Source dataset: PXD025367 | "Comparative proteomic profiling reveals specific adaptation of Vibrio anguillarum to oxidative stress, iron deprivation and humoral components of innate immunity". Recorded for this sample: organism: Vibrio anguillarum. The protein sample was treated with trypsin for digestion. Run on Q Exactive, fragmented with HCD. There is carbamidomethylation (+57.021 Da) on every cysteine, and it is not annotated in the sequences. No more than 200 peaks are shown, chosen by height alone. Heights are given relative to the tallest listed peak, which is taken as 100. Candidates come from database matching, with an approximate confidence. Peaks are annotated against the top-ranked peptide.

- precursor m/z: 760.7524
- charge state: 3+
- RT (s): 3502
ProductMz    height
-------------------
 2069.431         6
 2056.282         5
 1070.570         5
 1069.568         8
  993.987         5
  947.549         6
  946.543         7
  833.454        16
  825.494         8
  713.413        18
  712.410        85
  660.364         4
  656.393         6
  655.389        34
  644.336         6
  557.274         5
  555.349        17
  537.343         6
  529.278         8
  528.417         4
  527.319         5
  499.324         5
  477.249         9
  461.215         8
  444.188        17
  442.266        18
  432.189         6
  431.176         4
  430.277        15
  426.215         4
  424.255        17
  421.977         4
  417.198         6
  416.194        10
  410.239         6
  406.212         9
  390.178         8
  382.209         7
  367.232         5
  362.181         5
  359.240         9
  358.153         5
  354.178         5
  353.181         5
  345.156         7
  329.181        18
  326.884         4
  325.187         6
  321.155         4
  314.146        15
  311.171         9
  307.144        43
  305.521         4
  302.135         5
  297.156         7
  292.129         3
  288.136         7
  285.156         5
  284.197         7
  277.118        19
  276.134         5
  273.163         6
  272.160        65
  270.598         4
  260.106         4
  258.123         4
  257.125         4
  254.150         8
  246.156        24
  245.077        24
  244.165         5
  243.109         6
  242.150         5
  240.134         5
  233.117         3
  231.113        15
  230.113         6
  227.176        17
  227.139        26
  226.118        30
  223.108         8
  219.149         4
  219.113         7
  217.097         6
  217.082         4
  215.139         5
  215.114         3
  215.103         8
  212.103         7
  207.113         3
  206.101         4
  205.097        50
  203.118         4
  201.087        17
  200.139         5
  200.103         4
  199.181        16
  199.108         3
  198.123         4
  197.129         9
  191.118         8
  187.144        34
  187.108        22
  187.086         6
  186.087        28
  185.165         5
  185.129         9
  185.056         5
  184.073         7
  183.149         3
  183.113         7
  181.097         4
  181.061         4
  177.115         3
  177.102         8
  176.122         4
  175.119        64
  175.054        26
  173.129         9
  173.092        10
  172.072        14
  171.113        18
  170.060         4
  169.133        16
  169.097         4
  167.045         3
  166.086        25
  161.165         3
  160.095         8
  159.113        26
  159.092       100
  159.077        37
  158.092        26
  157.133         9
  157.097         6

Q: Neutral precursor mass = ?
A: (m/z − 1.00728) × 3 = 2279.235 Da.

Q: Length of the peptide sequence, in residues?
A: Peptide length = 22 residues.

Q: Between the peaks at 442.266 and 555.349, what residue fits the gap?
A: The spacing comes out at 113.083. That corresponds to leucine or isoleucine (L/I), residue mass 113.084.

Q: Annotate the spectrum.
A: y1 at 175.119, y2 at 246.156, y3 at 359.240, y4 at 430.277, y6 at 655.389, y7 at 712.410, y8 at 825.494, y10 at 1069.568, b2 at 159.077, b3 at 272.160, b5 at 442.266, b6 at 555.349, y1-NH3 at 158.092, b3-H2O at 254.150, b4-H2O at 367.232, b5-H2O at 424.255, b6-H2O at 537.343, a3 at 244.165, internal-ILG at 284.197, internal-GNI at 285.156, internal-PQA at 297.156, internal-SVD at 302.135, internal-GPQA at 354.178, internal-WGN at 358.153, internal-PQAL at 410.239, internal-SVDE at 431.176, W immonium at 159.092, W immonium M+1 at 160.095, y1 M+1 at 176.122, b3 M+1 at 273.163, y6 M+1 at 656.393, y7 M+1 at 713.413, y10 M+1 at 1070.570

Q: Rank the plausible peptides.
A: SAILGLWGNISVDEIGPQALAR (98%)

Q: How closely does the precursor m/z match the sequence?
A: The deviation from the calculated m/z of 760.7497 is +3.5 ppm.